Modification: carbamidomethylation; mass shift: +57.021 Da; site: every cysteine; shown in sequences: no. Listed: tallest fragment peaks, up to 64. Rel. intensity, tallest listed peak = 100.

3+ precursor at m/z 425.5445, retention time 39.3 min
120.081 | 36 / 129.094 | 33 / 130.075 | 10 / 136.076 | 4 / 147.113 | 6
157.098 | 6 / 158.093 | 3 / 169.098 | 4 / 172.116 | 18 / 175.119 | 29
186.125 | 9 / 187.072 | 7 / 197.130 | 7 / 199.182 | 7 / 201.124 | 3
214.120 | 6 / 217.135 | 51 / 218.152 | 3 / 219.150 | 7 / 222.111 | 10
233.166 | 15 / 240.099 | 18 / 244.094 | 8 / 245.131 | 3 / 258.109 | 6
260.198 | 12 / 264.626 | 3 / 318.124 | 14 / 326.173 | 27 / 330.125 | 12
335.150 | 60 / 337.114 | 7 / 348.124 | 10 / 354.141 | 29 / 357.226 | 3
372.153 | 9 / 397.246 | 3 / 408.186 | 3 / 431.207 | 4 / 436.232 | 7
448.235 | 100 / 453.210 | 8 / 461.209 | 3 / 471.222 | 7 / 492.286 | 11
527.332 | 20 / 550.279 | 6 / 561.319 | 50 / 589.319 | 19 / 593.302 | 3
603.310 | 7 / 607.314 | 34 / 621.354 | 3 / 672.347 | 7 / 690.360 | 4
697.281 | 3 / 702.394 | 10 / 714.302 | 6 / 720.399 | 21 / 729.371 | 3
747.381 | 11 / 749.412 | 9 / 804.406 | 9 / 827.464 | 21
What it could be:
  EQNVGGELLCR (99%)
Calculated monoisotopic mass: 1273.6085 Da
From protein: Small ribosomal subunit protein uS8 (rpsH, Q57CS2)
Position in protein: 120-130
Taxon: Brucella abortus
Measured neutral mass: 1273.612 Da
Marked peaks:
175.12  y1
335.15  y2
448.24  y3
561.32  y4
690.36  y5
747.38  y6
804.41  y7
258.11  b2
372.15  b3
471.22  b4
714.30  b7
158.09  y1-NH3
318.12  y2-NH3
431.21  y3-NH3
672.35  y5-H2O
729.37  y6-H2O
240.10  b2-H2O
354.14  b3-H2O
453.21  b4-H2O
697.28  b7-NH3
157.10  internal-VG
186.13  internal-NV-CO
187.07  internal-GE
214.12  internal-NV
244.09  internal-GGE

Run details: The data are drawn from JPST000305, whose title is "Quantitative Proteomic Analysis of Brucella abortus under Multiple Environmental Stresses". The origin of the sample is Brucella abortus. The sample: strain: 104-M; material: cells. The peptides come from proteins digested with trypsin. Instrument used: Q Exactive.